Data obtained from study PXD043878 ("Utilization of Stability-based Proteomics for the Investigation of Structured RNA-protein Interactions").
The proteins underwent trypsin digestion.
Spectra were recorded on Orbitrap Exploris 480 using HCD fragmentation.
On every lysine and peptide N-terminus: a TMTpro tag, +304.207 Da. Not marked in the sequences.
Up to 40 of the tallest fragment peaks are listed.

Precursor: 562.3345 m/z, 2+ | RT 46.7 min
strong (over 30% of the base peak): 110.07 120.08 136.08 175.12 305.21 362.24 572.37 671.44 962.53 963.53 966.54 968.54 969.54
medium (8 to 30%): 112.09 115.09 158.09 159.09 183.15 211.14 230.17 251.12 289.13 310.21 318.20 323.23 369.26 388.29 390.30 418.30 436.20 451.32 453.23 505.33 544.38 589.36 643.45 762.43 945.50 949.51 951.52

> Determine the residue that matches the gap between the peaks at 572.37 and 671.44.
The spacing of 99.07 matches valine (V), whose residue mass is 99.07.

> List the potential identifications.
GPLVFMR 98%

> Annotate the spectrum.
175.12: y1; 453.23: y3; 762.43: y6; 362.24: b1; 572.37: b3; 671.44: b4; 158.09: y1-NH3; 289.13: y2-NH3; 436.20: y3-NH3; 544.38: a3; 643.45: a4; 310.21: int. PLV; 112.09: Imm-R-NH3; 120.08: Imm-F; 305.21: cleaved tag

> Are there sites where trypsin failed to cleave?
Zero missed sites.

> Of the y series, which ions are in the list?
y1, y3 and y6.

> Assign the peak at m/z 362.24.
What appears at m/z 362.24 is b1, namely the first residue (G), charge 1+.

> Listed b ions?
b1, b3 and b4.